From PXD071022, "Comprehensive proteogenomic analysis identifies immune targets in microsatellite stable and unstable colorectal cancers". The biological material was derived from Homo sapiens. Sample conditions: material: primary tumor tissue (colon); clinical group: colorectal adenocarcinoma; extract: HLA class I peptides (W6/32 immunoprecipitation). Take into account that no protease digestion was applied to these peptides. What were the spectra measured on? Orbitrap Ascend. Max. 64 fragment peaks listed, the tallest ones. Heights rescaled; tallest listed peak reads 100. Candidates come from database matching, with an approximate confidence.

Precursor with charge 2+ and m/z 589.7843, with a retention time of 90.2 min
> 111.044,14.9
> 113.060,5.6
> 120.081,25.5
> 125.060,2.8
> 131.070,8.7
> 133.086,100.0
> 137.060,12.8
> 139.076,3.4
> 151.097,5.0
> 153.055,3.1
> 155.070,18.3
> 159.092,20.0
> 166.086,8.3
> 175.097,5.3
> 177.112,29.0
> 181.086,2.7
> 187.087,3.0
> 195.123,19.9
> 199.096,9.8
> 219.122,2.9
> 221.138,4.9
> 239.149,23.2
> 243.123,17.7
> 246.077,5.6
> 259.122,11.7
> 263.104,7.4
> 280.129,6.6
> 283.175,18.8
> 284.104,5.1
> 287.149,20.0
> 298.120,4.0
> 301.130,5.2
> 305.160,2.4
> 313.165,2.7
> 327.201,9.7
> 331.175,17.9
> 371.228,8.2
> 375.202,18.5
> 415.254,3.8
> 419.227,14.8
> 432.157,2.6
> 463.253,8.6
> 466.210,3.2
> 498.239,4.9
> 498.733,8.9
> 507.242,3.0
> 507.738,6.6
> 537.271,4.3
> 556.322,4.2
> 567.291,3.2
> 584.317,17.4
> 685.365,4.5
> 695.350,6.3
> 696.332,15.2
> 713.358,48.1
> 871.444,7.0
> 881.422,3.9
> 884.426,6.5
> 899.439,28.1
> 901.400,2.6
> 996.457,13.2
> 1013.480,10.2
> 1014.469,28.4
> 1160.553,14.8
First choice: QREGIEWNF [0.99]
Formula: C53H75N15O16; Mass error: +2.1 ppm; Share of listed intensity explained: 33%; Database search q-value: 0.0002; Precursor neutral mass: 1177.554 Da; Order not shown by the fragments: Q1-I5
Labelled peaks: 713.358: b6; 899.439: b7; 120.081: F immonium; 159.092: W immonium; 584.317: b5; 696.332: b6-NH3; 996.457: b8-NH3; 1013.480: b8; 498.733: b8-NH3 2+; 166.086: y1; 263.104: y2-NH3; 871.444: a7; 280.129: y2; 695.350: b6-H2O; 498.239: b8-H2O 2+; 685.365: a6; 556.322: a5; 881.422: b7-H2O; 466.210: y3; 567.291: b5-NH3; 507.242: b8 2+